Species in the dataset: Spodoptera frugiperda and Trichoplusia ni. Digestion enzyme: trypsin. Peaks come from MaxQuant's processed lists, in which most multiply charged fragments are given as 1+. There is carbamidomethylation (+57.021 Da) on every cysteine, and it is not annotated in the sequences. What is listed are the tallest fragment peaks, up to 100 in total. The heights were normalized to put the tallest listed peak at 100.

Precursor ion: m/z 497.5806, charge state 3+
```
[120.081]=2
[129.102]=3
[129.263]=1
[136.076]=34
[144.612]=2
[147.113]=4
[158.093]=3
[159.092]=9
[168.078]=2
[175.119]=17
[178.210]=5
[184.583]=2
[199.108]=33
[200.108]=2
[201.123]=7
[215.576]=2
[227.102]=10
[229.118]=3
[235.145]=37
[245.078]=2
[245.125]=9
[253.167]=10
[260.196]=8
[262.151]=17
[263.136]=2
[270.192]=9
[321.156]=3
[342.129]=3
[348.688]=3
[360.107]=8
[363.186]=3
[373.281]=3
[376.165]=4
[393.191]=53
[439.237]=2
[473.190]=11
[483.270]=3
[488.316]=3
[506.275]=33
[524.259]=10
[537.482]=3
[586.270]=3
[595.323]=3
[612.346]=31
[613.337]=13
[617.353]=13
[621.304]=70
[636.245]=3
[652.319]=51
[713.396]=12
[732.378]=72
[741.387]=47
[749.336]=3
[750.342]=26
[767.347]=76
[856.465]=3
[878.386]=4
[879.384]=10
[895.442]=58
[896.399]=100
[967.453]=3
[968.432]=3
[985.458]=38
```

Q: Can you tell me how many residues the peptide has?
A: Residues: 12.

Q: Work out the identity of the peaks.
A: 175.12 is y1 | 262.15 is y2 | 393.19 is y3 | 506.28 is y4 | 621.30 is y5 | 750.34 is y6 | 879.38 is y7 | 270.19 is b2 | 612.35 is b5 | 741.39 is b6 | 985.46 is b8 | 158.09 is y1-NH3 | 245.13 is y2-NH3 | 376.17 is y3-NH3 | 253.17 is b2-NH3 | 595.32 is b5-NH3 | 967.45 is b8-H2O | 968.43 is b8-NH3 | 713.40 is a6

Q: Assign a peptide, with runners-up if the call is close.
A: IRIDNEEDIMSR - high